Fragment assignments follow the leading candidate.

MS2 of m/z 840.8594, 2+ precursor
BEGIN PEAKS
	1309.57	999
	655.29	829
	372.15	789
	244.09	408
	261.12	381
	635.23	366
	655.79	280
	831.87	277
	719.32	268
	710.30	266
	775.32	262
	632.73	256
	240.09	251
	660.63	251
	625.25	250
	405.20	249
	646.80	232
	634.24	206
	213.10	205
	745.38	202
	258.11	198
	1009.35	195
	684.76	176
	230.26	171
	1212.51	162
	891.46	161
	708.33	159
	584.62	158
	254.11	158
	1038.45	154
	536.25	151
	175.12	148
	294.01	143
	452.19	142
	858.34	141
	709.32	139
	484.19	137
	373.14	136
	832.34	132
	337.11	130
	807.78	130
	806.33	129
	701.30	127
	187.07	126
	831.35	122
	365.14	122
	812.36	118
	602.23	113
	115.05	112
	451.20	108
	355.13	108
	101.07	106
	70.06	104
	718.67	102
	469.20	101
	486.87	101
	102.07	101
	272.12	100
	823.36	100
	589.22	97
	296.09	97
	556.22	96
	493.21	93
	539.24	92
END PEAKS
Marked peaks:
y1 +R 175.12
y3 +TE 405.20
y4 +M 536.25
y6 +AT 708.33
y7 +D 823.36
y9 +SQ 1038.45
y11 +SS 1212.51
y12 +P 1309.57
y12 2+ 655.29
y13 2+ +Q 719.32
y15 2+ +GE 812.36
b3 +GGE 244.09
b4 +Q 372.15
b5 +P 469.20
y7-NH3 806.33
y13-H2O 2+ 710.30
y14-NH3 2+ 775.32
b4-NH3 355.13
b5-H2O 451.20
b7-H2O 625.25
prec-H2O 2+ 831.87
prec-NH3 2+ 832.34
int PSS-H2O 254.11
int EQ 258.11
int PSS 272.12
P immonium 70.06
Candidate: GGEQPSSSQDATMTER
P(correct): 0.99
Alternative assignments: -
Elemental formula: C64H105N21O30S
Theoretical neutral mass: 1679.7057 Da
Mass error: -0.9 ppm
Intensity explained: 52%
Bonds covered: 10 of 15
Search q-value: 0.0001
Protein: 26S proteasome non-ATPase regulatory subunit 4 homolog (L484_026664, W9T0R3)
Location: 259-274

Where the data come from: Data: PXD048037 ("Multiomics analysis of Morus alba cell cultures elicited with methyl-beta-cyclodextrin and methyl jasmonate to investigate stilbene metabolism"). The sample comes from Morus alba. Conditions of this sample: material: suspension culture cells; extract: total protein, phenol extraction, tryptic digest. The digest was prepared with trypsin. Fragmentation was carried out by CID, with 6550 iFunnel Q-TOF LC/MS as the instrument.